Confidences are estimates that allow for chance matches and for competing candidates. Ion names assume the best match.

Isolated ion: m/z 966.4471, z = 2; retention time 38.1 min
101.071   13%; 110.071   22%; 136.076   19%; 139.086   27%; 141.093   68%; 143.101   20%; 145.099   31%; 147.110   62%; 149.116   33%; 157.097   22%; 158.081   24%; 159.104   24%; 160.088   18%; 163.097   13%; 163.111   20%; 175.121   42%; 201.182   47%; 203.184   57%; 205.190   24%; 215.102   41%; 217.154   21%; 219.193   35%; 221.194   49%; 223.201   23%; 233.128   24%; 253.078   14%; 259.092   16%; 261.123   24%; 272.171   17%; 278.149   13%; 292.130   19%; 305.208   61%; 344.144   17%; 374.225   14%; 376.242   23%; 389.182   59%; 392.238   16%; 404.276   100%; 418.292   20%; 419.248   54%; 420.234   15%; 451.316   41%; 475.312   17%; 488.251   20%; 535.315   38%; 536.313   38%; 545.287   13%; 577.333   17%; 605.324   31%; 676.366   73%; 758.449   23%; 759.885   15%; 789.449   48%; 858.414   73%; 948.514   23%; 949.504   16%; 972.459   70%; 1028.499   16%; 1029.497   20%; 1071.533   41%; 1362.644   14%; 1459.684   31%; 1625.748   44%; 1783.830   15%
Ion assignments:
  101.071 immonium Q
  136.076 immonium Y
  175.121 y1
  215.102 b2
  272.171 y2
  344.144 b3
  545.287 y4
  858.414 y7
  972.459 y8
  1071.533 y9
  1362.644 y11
  1459.684 y12
Sequence: VDEEPYQVNPSELC[+57.0215]PR
Probability: 0.99
Mods: carbamidomethylation on C14 | Formula: C82H126N22O30S | Error: +3.4 ppm | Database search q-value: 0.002 | From protein: Putative hemocytin (C7M84_019118, A0A3R7P7D5) | Residues: 2193-2208 | Neutral mass: 1930.880 Da

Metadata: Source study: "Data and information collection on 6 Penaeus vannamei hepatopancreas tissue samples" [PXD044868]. Taxon: Penaeus vannamei. Shrimp (Penaeus vannamei) were injected with dsRNA against interferon regulatory factor (PvIRF) or control EGFP dsRNA, then infected with white spot syndrome virus 12 h later. Hepatopancreas was collected 12 h after infection, pooled into three subgroups per group, and profiled by iTRAQ quantitative proteomics. Conditions of this sample: material: hepatopancreas; treatment: white spot syndrome virus infection; time: 12 h post infection. Digestion was done with trypsin. The mass spectrometer used for acquisition was Q Exactive HF.